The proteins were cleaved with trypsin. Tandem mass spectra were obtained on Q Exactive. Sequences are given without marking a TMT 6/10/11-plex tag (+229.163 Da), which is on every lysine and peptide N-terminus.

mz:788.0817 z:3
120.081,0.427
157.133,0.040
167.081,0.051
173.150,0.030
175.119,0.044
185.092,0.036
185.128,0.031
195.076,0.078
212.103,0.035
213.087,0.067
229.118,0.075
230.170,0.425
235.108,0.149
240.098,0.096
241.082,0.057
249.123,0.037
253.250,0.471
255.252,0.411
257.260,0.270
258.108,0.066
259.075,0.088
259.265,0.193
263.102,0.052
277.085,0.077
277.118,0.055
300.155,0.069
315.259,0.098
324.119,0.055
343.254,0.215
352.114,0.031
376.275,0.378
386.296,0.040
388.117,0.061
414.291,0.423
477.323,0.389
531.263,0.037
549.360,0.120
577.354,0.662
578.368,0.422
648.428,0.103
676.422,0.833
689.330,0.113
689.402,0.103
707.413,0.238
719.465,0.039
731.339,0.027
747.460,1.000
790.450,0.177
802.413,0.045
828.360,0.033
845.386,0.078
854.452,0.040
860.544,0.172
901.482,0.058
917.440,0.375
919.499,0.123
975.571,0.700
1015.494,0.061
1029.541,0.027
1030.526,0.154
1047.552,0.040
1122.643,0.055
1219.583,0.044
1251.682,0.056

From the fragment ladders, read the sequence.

Precursor m/z = 788.0817, charge = 3+, neutral mass = 2361.223 Da.

y ions: C-terminus first, starting mass water plus a proton (19.018):
y1 376.275: +357.257 = K(+229.16)
y2 477.323: +101.048 = T
y3 578.368: +101.045 = T
y4 707.413: +129.045 = E
y5 854.452: +147.039 = M(+15.99)
Interval from the last y ion to the full peptide (MH+): 1507.78 = a gap (residues unknown)

We read the b series from the N-terminus, starting from a proton (1.007):
b1 343.254: +342.247 = L/I with the terminal +229.16
b2 414.291: +71.037 = A
b3 577.354: +163.063 = Y
b4 676.422: +99.068 = V
b5 747.460: +71.038 = A
b6 860.544: +113.084 = L/I
b7 975.571: +115.027 = D
b8 1122.643: +147.072 = F
b9 1251.682: +129.039 = E

From b 1251.682, y 854.452 and the neutral mass: 257.10 = a gap consistent with A + W, or E + Q

These singly charged ions give only part of the sequence: LAYVALDFE<gap 257.10>M(+15.99)ETTK. Read L as L or I.

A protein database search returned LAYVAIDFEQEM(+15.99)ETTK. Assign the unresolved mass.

Gap 257.10 -> QE (257.101)
Total: 2361.218 Da calculated, 2361.223 Da from the precursor.

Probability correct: 99%
Labelled peaks:
m/z 747.460: b5
m/z 676.422: b4
m/z 975.571: b7
m/z 577.354: b3
m/z 120.081: Imm-F
m/z 230.170: cleaved tag
m/z 414.291: b2
m/z 578.368: y3
m/z 477.323: y2
m/z 376.275: y1
m/z 707.413: y4
m/z 343.254: b1
m/z 790.450: y5-CH4SO
m/z 860.544: b6
m/z 235.108: int(AY)
m/z 919.499: y6-CH4SO
m/z 549.360: a3
m/z 648.428: a4
m/z 689.402: y4-H2O
m/z 315.259: a1
m/z 240.098: int(EQ-H2O)
m/z 259.075: int(EM(+15.99)-H2O)
m/z 277.085: int(EM(+15.99))
m/z 229.118: int(ID)
m/z 300.155: int(AID)
m/z 258.108: int(EQ)
m/z 1251.682: b9
m/z 1122.643: b8
m/z 277.118: int(FE)
m/z 263.102: int(DF)
m/z 1047.552: y7-CH4SO
m/z 386.296: a2
m/z 157.133: int(AI-CO)
m/z 854.452: y5
m/z 719.465: a5
m/z 249.123: int(FE-CO)
m/z 185.128: int(AI)